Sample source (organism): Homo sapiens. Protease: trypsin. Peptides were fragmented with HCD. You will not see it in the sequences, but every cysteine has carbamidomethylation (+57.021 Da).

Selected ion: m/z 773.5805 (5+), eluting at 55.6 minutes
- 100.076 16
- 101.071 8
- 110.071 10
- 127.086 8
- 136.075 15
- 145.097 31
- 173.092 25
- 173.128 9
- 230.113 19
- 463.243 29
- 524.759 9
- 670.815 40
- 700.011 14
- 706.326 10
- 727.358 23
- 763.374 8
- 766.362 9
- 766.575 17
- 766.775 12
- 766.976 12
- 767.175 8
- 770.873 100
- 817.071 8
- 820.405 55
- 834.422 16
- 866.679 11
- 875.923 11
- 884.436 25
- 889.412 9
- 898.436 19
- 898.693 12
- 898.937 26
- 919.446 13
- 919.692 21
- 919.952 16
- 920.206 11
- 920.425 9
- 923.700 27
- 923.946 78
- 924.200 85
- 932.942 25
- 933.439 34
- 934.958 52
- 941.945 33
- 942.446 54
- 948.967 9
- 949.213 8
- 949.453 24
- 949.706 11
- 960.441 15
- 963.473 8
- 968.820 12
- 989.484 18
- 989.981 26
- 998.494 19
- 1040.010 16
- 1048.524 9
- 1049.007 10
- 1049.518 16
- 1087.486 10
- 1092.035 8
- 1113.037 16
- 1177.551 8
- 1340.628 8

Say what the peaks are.
463.243 [y_3]; 706.326 [y_5]; 834.422 [y_6]; 949.453 [y_7]; 1048.524 [y_8]; 524.759 [y_8^2]; 1177.551 [y_9]; 1340.628 [y_10]; 670.815 [y_10^2]; 727.358 [y_11^2]; 770.873 [y_12^2]; 820.405 [y_13^2]; 884.436 [y_14^2]; 934.958 [y_15^2]; 1092.035 [y_18^2]; 968.820 [y_24^3]; 173.092 [b_2]; 889.412 [b_8]; 960.441 [b_9]; 898.436 [b_16^2]; 941.945 [b_17^2]; 998.494 [b_18^2]; 1049.007 [b_19^2]; 1113.037 [b_20^2]; 875.923 [y_14-NH3^2]; 932.942 [b_17-H2O^2]; 933.439 [b_17-NH3^2]; 989.484 [b_18-H2O^2]; 989.981 [b_18-NH3^2]; 1040.010 [b_19-H2O^2]; 145.097 [a_2]; 230.113 [int(TQ)]; 101.071 [imm Q]; 110.071 [imm H]; 136.075 [imm Y]; 898.937 [b_16^2+i]; 942.446 [b_17^2+i]

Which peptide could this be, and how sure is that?
ATTEDRNTALETLHQNSITQVSIYEVDKQDCRK
Conf.: 0.99